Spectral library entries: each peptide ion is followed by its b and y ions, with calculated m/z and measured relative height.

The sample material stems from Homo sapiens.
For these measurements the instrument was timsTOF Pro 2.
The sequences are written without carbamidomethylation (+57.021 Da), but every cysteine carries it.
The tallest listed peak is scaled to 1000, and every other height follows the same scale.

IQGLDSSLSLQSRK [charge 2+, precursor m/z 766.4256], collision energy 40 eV
242.150 | 738 "b(2)"; 299.171 | 1000 "b(3)"; 412.255 | 608 "b(4)"; 518.305 | 315 "y(4)"; 527.282 | 677 "b(5)"; 614.314 | 785 "b(6)"
631.389 | 639 "y(5)"; 701.346 | 454 "b(7)"; 718.421 | 584 "y(6)"; 831.505 | 654 "y(7)"; 918.537 | 200 "y(8)"; 1005.569 | 584 "y(9)"
1120.596 | 692 "y(10)"; 1290.701 | 261 "y(12)"

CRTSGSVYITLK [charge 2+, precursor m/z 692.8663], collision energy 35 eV
260.197 | 1000 "y(2)"; 317.139 | 967 "b(2)"; 361.245 | 884 "y(3)"; 474.329 | 545 "y(4)"; 562.240 | 958 "b(5)"; 637.392 | 595 "y(5)"
649.272 | 529 "b(6)"; 748.341 | 703 "b(7)"; 823.492 | 645 "y(7)"; 911.404 | 769 "b(8)"; 1024.488 | 223 "b(9)"; 1068.594 | 281 "y(10)"
1125.536 | 331 "b(10)"; 1238.620 | 405 "b(11)"

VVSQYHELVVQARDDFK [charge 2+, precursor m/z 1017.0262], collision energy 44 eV
409.208 | 289 "y(3)"; 714.357 | 711 "b(6)"; 751.373 | 347 "y(6)"; 956.484 | 1000 "b(8)"; 978.500 | 260 "y(8)"; 1055.552 | 208 "b(9)"
1077.569 | 347 "y(9)"; 1154.620 | 451 "b(10)"; 1190.653 | 202 "y(10)"; 1319.695 | 156 "y(11)"; 1456.754 | 509 "y(12)"; 1619.818 | 116 "y(13)"

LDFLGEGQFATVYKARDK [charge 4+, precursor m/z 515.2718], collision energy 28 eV
376.187 | 398 "b(3)"; 440.256 | 319 "y(7)++"; 489.278 | 142 "y(4)"; 490.780 | 398 "y(8)++"; 526.298 | 610 "y(9)++"; 546.292 | 256 "b(5)"
599.833 | 469 "y(10)++"; 617.373 | 358 "y(5)"; 663.862 | 543 "y(11)++"; 675.335 | 649 "b(6)"; 692.373 | 1000 "y(12)++"; 732.356 | 437 "b(7)"
780.436 | 193 "y(6)"; 785.401 | 213 "b(14)++"; 785.405 | 362 "y(14)++"; 841.947 | 527 "y(15)++"; 860.415 | 323 "b(8)"; 879.505 | 374 "y(7)"
915.481 | 209 "y(16)++"; 1051.589 | 398 "y(9)"; 1198.658 | 276 "y(10)"

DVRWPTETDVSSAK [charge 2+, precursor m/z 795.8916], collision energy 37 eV
371.204 | 605 "b(3)"; 392.214 | 888 "y(4)"; 491.282 | 1000 "y(5)"; 557.283 | 480 "b(4)"; 707.357 | 645 "y(7)"; 836.400 | 500 "y(8)"
884.426 | 197 "b(7)"; 985.474 | 66 "b(8)"; 1100.501 | 697 "b(9)"; 1199.569 | 86 "b(10)"; 1220.579 | 316 "y(11)"; 1286.601 | 335 "b(11)"
1373.633 | 651 "b(12)"; 1444.670 | 408 "b(13)"

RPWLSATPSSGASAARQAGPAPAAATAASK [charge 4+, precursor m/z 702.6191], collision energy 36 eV
234.145 | 390 "y(2)"; 254.161 | 232 "b(2)"; 310.174 | 326 "y(7)++"; 356.200 | 210 "b(6)++"; 394.219 | 558 "y(9)++"; 406.724 | 219 "b(7)++"
440.240 | 326 "b(3)"; 478.264 | 264 "y(11)++"; 553.325 | 316 "b(4)"; 570.793 | 490 "b(11)++"; 619.341 | 242 "y(7)"; 640.357 | 142 "b(5)"
690.378 | 200 "y(8)"; 711.394 | 229 "b(6)"; 719.892 | 436 "y(16)++"; 755.410 | 271 "y(17)++"; 787.431 | 206 "y(9)"; 798.916 | 174 "b(16)++"
798.926 | 261 "y(18)++"; 812.441 | 284 "b(7)"; 834.445 | 339 "y(19)++"; 858.468 | 239 "y(10)"; 862.956 | 419 "y(20)++"; 906.472 | 429 "y(21)++"
926.974 | 1000 "b(19)++"; 949.988 | 413 "y(22)++"; 955.521 | 171 "y(11)"; 998.514 | 497 "y(23)++"; 1011.019 | 281 "b(21)++"; 1012.542 | 326 "y(12)"
1184.614 | 287 "y(27)++"; 1211.617 | 216 "b(12)"; 1211.638 | 268 "y(14)"

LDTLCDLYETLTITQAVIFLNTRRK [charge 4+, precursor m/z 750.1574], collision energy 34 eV
229.118 | 86 "b(2)"; 303.214 | 48 "y(2)"; 330.166 | 109 "b(3)"; 443.250 | 37 "b(4)"; 467.783 | 76 "y(7)++"; 524.325 | 49 "y(8)++"
573.859 | 83 "y(9)++"; 603.281 | 97 "b(5)"; 609.378 | 175 "y(10)++"; 673.407 | 344 "y(11)++"; 674.406 | 95 "y(5)"; 718.308 | 121 "b(6)"
723.931 | 1000 "y(12)++"; 780.473 | 356 "y(13)++"; 830.996 | 139 "y(14)++"; 831.392 | 85 "b(7)"; 887.539 | 407 "y(15)++"; 934.558 | 20 "y(7)"
938.062 | 232 "y(16)++"; 994.455 | 109 "b(8)"; 1002.584 | 96 "y(17)++"; 1047.642 | 8 "y(8)"; 1084.115 | 38 "y(18)++"; 1123.498 | 139 "b(9)"
1140.657 | 25 "y(19)++"; 1146.711 | 34 "y(9)"; 1198.171 | 21 "y(20)++"; 1217.748 | 22 "y(10)"; 1224.545 | 54 "b(10)"; 1278.186 | 4 "y(21)++"
1337.629 | 19 "b(11)"; 1438.677 | 22 "b(12)"; 1559.938 | 20 "y(13)"; 1652.809 | 12 "b(14)"

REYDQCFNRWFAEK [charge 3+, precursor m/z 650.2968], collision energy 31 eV
276.155 | 377 "y(2)"; 347.193 | 555 "y(3)"; 449.214 | 539 "b(3)"; 564.241 | 523 "b(4)"; 635.275 | 492 "b(9)++"; 680.340 | 298 "y(5)"
692.300 | 450 "b(5)"; 693.325 | 607 "y(10)++"; 728.315 | 780 "b(10)++"; 801.849 | 335 "b(11)++"; 837.368 | 1000 "b(12)++"; 852.331 | 319 "b(6)"
901.889 | 539 "b(13)++"; 1097.553 | 63 "y(8)"

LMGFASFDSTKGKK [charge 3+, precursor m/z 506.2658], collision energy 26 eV
275.208 | 234 "y(2)"; 382.219 | 282 "y(7)++"; 449.222 | 48 "b(4)"; 455.753 | 305 "y(8)++"; 460.324 | 130 "y(4)"; 499.269 | 593 "y(9)++"
534.788 | 305 "y(10)++"; 561.372 | 318 "y(5)"; 608.322 | 509 "y(11)++"; 636.833 | 1000 "y(12)++"; 648.404 | 206 "y(6)"; 685.842 | 214 "b(13)++"
702.353 | 578 "y(13)++"; 763.431 | 260 "y(7)"; 910.499 | 137 "y(8)"; 997.531 | 206 "y(9)"; 1068.568 | 247 "y(10)"; 1272.658 | 163 "y(12)"

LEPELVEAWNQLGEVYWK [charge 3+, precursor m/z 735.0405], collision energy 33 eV
333.192 | 142 "y(2)"; 469.229 | 1000 "b(4)"; 496.255 | 469 "y(3)"; 511.769 | 512 "y(8)++"; 568.790 | 790 "y(9)++"; 582.313 | 568 "b(5)"
595.324 | 383 "y(4)"; 681.382 | 667 "b(6)"; 697.349 | 457 "y(11)++"; 724.366 | 519 "y(5)"; 761.870 | 716 "y(12)++"; 781.388 | 729 "y(6)"
810.424 | 525 "b(7)"; 811.404 | 586 "y(13)++"; 881.461 | 525 "b(8)"; 894.472 | 500 "y(7)"; 932.467 | 401 "y(15)++"; 980.994 | 574 "y(16)++"
1022.531 | 710 "y(8)"; 1067.541 | 340 "b(9)"; 1136.573 | 179 "y(9)"; 1322.653 | 321 "y(10)"

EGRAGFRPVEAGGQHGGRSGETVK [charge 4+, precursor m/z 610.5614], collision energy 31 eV
347.229 | 57 "y(3)"; 387.704 | 828 "b(7)++"; 514.268 | 968 "y(10)++"; 606.808 | 1000 "y(12)++"; 635.318 | 968 "y(13)++"; 670.837 | 522 "y(14)++"
706.855 | 796 "b(14)++"; 735.358 | 369 "y(15)++"

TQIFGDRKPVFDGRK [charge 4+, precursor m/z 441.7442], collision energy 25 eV
360.235 | 372 "y(3)"; 409.730 | 407 "y(7)++"; 475.262 | 260 "y(4)"; 551.828 | 492 "y(9)++"; 609.341 | 764 "y(10)++"; 622.331 | 655 "y(5)"
637.852 | 574 "y(11)++"; 702.867 | 504 "b(12)++"; 711.386 | 1000 "y(12)++"; 721.399 | 388 "y(6)"; 767.928 | 453 "y(13)++"; 818.452 | 345 "y(7)"